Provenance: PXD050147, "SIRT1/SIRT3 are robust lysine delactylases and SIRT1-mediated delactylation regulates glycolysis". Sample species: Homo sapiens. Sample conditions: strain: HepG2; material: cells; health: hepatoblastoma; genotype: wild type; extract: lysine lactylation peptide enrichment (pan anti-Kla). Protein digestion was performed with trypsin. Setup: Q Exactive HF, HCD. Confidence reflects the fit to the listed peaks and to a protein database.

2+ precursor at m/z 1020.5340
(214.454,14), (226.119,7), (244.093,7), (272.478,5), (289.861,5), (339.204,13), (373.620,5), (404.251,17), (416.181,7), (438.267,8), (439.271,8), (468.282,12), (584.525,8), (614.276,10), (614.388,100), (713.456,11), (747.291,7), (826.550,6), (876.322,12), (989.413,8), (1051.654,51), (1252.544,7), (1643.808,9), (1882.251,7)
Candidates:
  ATNESEDEIPQLVPIGK[+72.0211]K 0.40
  other 0.60
Labelled peaks: 404.251 [y3] | 614.388 [y5] | 713.456 [y6] | 826.550 [y7] | 1051.654 [y9] | 416.181 [b4] | 747.291 [b7] | 876.322 [b8] | 989.413 [b9] | 226.119 [int PQ] | 244.093 [int NE] | 339.204 [int IPQ] | 468.282 [int PIGK[+72.0211]]